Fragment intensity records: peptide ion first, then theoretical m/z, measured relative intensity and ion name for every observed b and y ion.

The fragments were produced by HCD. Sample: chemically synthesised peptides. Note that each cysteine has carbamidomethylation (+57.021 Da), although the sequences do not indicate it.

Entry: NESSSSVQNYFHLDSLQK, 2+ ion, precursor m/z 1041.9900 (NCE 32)
* 840.457 <100> "y7"
* 244.093 <97> "b2"
* 703.398 <56> "y6"
* 987.526 <54> "y8"
* 475.287 <47> "y4"
* 1150.589 <43> "y9"
* 1264.632 <43> "y10"
* 1392.691 <40> "y11"
* 920.447 <24> "y16++"
* 1491.759 <21> "y12"
* 590.314 <21> "y5"
* 1578.791 <15> "y13"
* 331.125 <14> "b3"
* 833.415 <13> "y14++"
* 789.899 <12> "y13++"
* 147.113 <12> "y1"

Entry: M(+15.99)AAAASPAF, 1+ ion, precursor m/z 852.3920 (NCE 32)
* 334.176 <100> "y3"
* 290.117 <98> "b3"
* 219.080 <95> "b2"
* 361.154 <81> "b4"
* 421.208 <45> "y4"
* 432.191 <33> "b5"
* 519.223 <21> "b6"
* 237.123 <14> "y2"
* 616.276 <4> "b7"
* 166.086 <3> "y1"
* 687.313 <2> "b8"
* 563.282 <1> "y6"
* 492.245 <1> "y5"
* 634.320 <1> "y7"

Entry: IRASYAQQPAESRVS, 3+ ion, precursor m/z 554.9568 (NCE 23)
* 745.384 <100> "y7"
* 373.196 <78> "y7++"
* 459.743 <48> "b8++"
* 395.714 <44> "b7++"
* 662.362 <24> "b6"
* 918.479 <22> "b8"
* 790.421 <22> "b7"
* 591.325 <12> "b5"
* 331.685 <10> "b6++"
* 577.294 <10> "y5"
* 437.225 <8> "y8++"
* 648.331 <8> "y6"
* 448.251 <8> "y4"
* 873.442 <7> "y8"
* 508.270 <3> "b9++"
* 543.788 <2> "b10++"
* 501.254 <2> "y9++"
* 729.876 <2> "b13++"
* 270.192 <1> "b2"
* 608.309 <1> "b11++"
* 779.410 <1> "b14++"
* 361.219 <1> "y3"
* 106.050 <1> "y1"
* 205.118 <1> "y2"
* 296.166 <1> "b5++"
* 324.669 <1> "y6++"
* 697.339 <1> "y13++"
* 1001.501 <1> "y9"
* 341.230 <1> "b3"
* 289.151 <1> "y5++"

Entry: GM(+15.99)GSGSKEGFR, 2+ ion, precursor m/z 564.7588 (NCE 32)
* 924.453 <100> "y9"
* 462.730 <72> "y9++"
* 780.400 <48> "y7"
* 175.119 <30> "y1"
* 434.220 <29> "y8++"
* 508.251 <29> "y4"
* 379.209 <28> "y3"
* 205.064 <27> "b2"
* 867.432 <23> "y8"
* 536.248 <20> "y10++"
* 723.378 <18> "y6"
* 636.346 <14> "y5"
* 262.086 <10> "b3"
* 390.704 <10> "y7++"

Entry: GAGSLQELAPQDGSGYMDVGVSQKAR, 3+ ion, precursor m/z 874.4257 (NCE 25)
* 897.926 <100> "y17++"
* 933.444 <47> "y18++"
* 989.986 <18> "y19++"
* 1054.507 <17> "y20++"
* 1118.537 <13> "y21++"
* 827.426 <11> "b9"
* 745.432 <7> "y7"
* 756.389 <7> "b8"
* 386.203 <6> "b5"
* 727.856 <6> "y14++"
* 643.305 <5> "b7"
* 514.262 <5> "b6"
* 844.500 <5> "y8"
* 273.119 <4> "b4"
* 589.342 <4> "y5"
* 1090.567 <4> "y10"
* 959.527 <4> "y9"
* 785.370 <4> "y15++"
* 1175.079 <3> "y22++"
* 175.119 <3> "y1"
* 422.754 <2> "y8++"
* 849.399 <2> "y16++"
* 373.219 <2> "y7++"
* 1310.652 <2> "y12"
* 1167.564 <2> "b12"
* 655.830 <2> "y12++"
* 1454.706 <2> "y14"
* 545.787 <1> "y10++"
* 186.087 <1> "b3"
* 627.319 <1> "y11++"
* 246.156 <1> "y2"
* 374.251 <1> "y3"

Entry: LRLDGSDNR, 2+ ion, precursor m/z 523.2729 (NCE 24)
* 757.384 <100> "b7"
* 289.162 <100> "y2"
* 498.303 <17> "b4"
* 548.242 <15> "y5"
* 776.353 <6> "y7"
* 871.427 <2> "b8"
* 175.119 <2> "y1"
* 663.269 <2> "y6"

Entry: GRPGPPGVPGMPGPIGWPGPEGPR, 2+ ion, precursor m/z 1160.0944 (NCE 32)
* 329.193 <100> "y3"
* 1601.789 <51> "y16"
* 1316.675 <34> "y13"
* 1053.533 <33> "y22++"
* 709.363 <32> "y7"
* 976.496 <32> "y20++"
* 214.130 <32> "b2"
* 1610.826 <29> "b17"
* 1990.996 <22> "b21"
* 1003.514 <19> "b11"
* 718.399 <16> "b8"
* 175.119 <12> "y1"
* 952.464 <10> "y9"
* 272.172 <9> "y2"
* 555.289 <8> "y5"
* 368.204 <7> "b4"
* 1367.725 <7> "b15"
* 1424.747 <6> "b16"
* 619.331 <5> "b7"
* 1157.588 <5> "b13"
* 1764.900 <5> "b19"
* 1757.879 <5> "y18"
* 895.442 <5> "y8"
* 1131.584 <4> "y23++"
* 1854.932 <4> "y19"
* 1700.858 <4> "y17"
* 872.474 <3> "b10"
* 805.917 <3> "b17++"
* 1219.622 <3> "y12"
* 854.443 <3> "b18++"
* 801.398 <3> "y16++"
* 311.183 <2> "b3"
* 1951.985 <2> "y20"

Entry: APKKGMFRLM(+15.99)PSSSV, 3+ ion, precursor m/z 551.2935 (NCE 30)
* 767.897 <100> "b14++"
* 118.086 <96> "y1"
* 205.118 <87> "y2"
* 916.519 <82> "b8"
* 724.381 <78> "b13++"
* 588.823 <72> "b10++"
* 680.865 <40> "b12++"
* 458.763 <23> "b8++"
* 760.417 <23> "b7"

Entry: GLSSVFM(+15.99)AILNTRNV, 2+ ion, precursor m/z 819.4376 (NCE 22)
* 716.405 <100> "y6"
* 1194.630 <98> "y10"
* 603.321 <62> "y5"
* 922.470 <46> "b9"
* 790.927 <42> "y14++"
* 1047.562 <42> "y9"
* 760.898 <40> "b14++"
* 900.526 <39> "y8"
* 489.278 <34> "y4"
* 1035.554 <28> "b10"
* 1293.698 <26> "y11"
* 388.230 <26> "y3"
* 829.489 <26> "y7"
* 1406.746 <25> "b13"
* 734.385 <23> "y13++"
* 738.349 <21> "b7"
* 591.314 <20> "b6"
* 171.113 <12> "b2"

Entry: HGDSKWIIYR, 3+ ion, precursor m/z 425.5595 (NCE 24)
* 451.266 <100> "y3"
* 564.350 <97> "y4"
* 525.242 <49> "b5"
* 356.164 <44> "b6++"
* 750.430 <42> "y5"
* 310.115 <29> "b3"
* 412.706 <22> "b7++"
* 338.182 <21> "y2"
* 483.282 <19> "y7++"
* 397.147 <16> "b4"
* 569.306 <14> "y9++"
* 175.119 <12> "y1"
* 375.719 <11> "y5++"
* 195.088 <9> "b2"
* 711.321 <6> "b6"
* 263.124 <5> "b5++"
* 282.679 <4> "y4++"
* 540.795 <2> "y8++"